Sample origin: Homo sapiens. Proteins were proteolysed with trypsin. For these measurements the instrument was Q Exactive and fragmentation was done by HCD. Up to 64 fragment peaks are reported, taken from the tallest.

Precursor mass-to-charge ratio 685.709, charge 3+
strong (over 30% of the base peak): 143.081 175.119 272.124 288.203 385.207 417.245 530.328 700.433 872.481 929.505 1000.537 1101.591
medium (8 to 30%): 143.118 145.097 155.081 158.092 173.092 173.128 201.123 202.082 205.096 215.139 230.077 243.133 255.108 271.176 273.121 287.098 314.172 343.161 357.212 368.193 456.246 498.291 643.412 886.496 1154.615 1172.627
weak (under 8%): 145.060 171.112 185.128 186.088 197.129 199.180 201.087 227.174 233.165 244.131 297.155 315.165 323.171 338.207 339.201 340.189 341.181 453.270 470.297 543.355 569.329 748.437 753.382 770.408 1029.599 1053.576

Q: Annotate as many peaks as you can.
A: [(929.505, "y8"), (272.124, "b3"), (143.081, "b2"), (288.203, "y2"), (530.328, "y4"), (700.433, "y6"), (175.119, "y1"), (385.207, "b4"), (1000.537, "y9"), (1101.591, "y10"), (417.245, "y3"), (872.481, "y7"), (1172.627, "y11"), (243.133, "internal-EL"), (230.077, "internal-GD[Carbamidomethyl]"), (273.121, "internal-ANS"), (498.291, "b5"), (143.118, "internal-GL-28"), (643.412, "y5"), (215.139, "internal-EL-28"), (1154.615, "y11-18"), (314.172, "internal-AEL"), (173.128, "internal-SL-28"), (357.212, "a4"), (145.097, "internal-AT-28"), (287.098, "internal-GD[Carbamidomethyl]G"), (173.092, "internal-AT"), (155.081, "internal-AT-18"), (255.108, "internal-ANS-18"), (343.161, "internal-D[Carbamidomethyl]GL"), (158.092, "y1-17"), (202.082, "internal-NS"), (201.123, "internal-SL"), (456.246, "y8-18(2+)"), (271.176, "y2-17"), (569.329, "b6"), (770.408, "b8"), (297.155, "internal-NSL-18"), (185.128, "internal-IA"), (201.087, "internal-AE"), (186.088, "internal-AN"), (244.131, "a3"), (171.112, "internal-GL"), (227.174, "internal-LI"), (753.382, "b8-17"), (470.297, "a5"), (315.165, "internal-NSL"), (199.180, "internal-LI-28")]

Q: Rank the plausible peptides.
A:
1. AAELIANSLATAGD[Carbamidomethyl]GLIELR 0.90

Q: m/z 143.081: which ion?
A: mz=143.081; ion=b2; description=the first 2 residues (AA), charge 1+

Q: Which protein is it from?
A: Prohibitin 1 (PHB1, P35232), residues 220 to 239.

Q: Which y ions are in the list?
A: y1, y2, y3, y4, y5, y6, y7, y8, y9, y10 and y11.

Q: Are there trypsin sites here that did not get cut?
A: Zero.